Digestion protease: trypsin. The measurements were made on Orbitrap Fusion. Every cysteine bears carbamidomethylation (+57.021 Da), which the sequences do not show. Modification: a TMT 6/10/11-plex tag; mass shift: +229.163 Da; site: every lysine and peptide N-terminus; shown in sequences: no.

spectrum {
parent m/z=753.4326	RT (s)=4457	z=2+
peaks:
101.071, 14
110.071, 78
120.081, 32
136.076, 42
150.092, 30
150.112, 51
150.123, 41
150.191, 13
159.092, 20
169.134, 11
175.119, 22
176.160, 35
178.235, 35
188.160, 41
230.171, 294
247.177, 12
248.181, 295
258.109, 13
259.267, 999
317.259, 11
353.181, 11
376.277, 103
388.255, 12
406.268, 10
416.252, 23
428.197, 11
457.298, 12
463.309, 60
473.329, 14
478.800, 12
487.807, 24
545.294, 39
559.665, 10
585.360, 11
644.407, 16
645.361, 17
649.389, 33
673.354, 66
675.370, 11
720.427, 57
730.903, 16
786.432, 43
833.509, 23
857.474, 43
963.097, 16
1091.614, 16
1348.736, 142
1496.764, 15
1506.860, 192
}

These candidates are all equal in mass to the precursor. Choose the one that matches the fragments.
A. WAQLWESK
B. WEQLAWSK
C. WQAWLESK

Candidate B, WEQLAWSK. Matched b and y ion counts: 3 for A, 10 for B and 3 for C.

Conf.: 99%
Fragment assignments: {"230.171": "intact tag", "376.277": "y1", "673.354": "b3", "463.309": "y2", "720.427": "y4", "857.474": "b5", "786.432": "b4", "545.294": "b2", "649.389": "y3", "416.252": "b1", "833.509": "y5", "159.092": "imm W", "645.361": "a3", "101.071": "imm Q", "388.255": "a1"}